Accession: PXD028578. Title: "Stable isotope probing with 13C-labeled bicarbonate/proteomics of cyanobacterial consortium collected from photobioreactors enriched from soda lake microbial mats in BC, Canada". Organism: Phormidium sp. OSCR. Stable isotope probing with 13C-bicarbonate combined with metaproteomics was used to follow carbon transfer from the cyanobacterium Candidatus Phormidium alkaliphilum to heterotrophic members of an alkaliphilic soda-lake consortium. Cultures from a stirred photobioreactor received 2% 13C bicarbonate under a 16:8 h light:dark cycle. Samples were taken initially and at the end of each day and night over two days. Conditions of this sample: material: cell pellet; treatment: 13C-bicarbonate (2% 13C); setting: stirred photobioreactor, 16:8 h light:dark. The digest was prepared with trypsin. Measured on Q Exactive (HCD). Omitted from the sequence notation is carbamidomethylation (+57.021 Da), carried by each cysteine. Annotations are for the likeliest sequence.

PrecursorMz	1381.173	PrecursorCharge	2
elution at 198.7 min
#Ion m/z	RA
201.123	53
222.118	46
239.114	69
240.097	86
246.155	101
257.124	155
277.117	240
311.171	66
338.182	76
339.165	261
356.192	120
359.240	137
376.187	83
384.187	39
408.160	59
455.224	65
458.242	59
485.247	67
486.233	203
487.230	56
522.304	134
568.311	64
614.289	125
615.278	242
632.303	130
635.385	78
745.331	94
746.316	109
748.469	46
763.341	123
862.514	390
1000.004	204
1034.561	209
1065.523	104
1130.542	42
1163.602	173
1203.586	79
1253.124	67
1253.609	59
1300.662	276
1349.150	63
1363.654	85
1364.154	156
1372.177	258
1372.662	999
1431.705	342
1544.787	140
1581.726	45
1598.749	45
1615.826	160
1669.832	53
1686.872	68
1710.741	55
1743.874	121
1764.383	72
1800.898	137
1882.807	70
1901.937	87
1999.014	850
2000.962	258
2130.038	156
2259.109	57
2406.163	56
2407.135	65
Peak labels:
239.11	b2-H2O
240.10	b2-NH3
246.16	y2
257.12	b2
277.12	internal-FE
338.18	b3-H2O
339.17	b3-NH3
356.19	b3
359.24	y3
376.19	internal-VFE
384.19	internal-PTGGA
408.16	internal-FEM
455.22	internal-PTGGAA
485.25	b4-H2O
486.23	b4-NH3
522.30	y4
614.29	b5-H2O
615.28	b5-NH3
632.30	b5
635.39	y5
745.33	b6-H2O
746.32	b6-NH3
748.47	y6
763.34	b6
862.51	y7
1000.00	y19^2+
1034.56	y9
1065.52	y20^2+
1163.60	y10
1203.59	y22^2+
1253.12	y23^2+
1300.66	y11
1372.18	p-H2O^2+
1372.66	p-NH3^2+
1431.71	y12
1544.79	y13
1581.73	b15-NH3
1598.75	b15
1615.83	y14
1669.83	y15-NH3
1686.87	y15
1710.74	b16-NH3
1743.87	y16
1800.90	y17
1882.81	b18-NH3
1901.94	y18
1999.01	y19
2130.04	y20
2259.11	y21
2406.16	y22
Rank 1: QQVFEMPTGGAAIMHEGDNLLYLAR
Certainty: 99%
Intensity explained: 88%
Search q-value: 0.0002
Order not fixed by the main ion series: G17-D18, A24-R25